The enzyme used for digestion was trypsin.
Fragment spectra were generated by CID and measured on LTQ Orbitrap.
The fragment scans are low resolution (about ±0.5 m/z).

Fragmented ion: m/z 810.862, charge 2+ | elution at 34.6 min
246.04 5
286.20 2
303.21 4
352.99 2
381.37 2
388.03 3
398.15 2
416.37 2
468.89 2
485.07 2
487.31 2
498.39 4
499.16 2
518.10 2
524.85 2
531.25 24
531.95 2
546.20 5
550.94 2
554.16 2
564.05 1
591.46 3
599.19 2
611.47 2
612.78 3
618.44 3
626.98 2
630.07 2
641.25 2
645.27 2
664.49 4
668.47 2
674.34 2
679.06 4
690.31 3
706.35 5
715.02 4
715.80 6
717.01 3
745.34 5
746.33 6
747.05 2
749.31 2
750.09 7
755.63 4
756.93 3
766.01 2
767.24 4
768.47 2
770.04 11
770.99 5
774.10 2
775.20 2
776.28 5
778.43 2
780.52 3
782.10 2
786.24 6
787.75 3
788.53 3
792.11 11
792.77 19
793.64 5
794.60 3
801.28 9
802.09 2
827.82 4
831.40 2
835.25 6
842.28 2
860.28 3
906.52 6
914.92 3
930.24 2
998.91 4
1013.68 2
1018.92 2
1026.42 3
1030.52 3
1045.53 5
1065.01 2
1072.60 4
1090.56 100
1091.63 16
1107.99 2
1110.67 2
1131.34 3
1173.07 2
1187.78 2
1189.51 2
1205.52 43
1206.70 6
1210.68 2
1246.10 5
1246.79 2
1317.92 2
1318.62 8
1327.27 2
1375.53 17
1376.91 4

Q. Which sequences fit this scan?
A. AC(pam)GIDPSAEDTDVTR
Confidence: 99%
Not ruled out: none found

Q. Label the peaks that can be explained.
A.
y10: 1090.56
y11: 1205.52
b5: 531.25
y13: 1375.53
y10+i: 1091.63
y12: 1318.62
b8: 786.24
y7: 835.25
y11+i: 1206.70
y8: 906.52
y6: 706.35
b2: 246.04
b3: 303.21
b10: 1030.52
y5: 591.46
b11: 1131.34

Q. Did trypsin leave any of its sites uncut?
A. None were missed.

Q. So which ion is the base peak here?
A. The signal at m/z 1090.56 corresponds to y10, namely the last 10 residues (PSAEDTDVTR), charge 1+.

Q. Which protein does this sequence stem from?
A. Class I SAM-dependent methyltransferase (CPZ25_019885, A0A4P9CFD4), residues 54 to 68.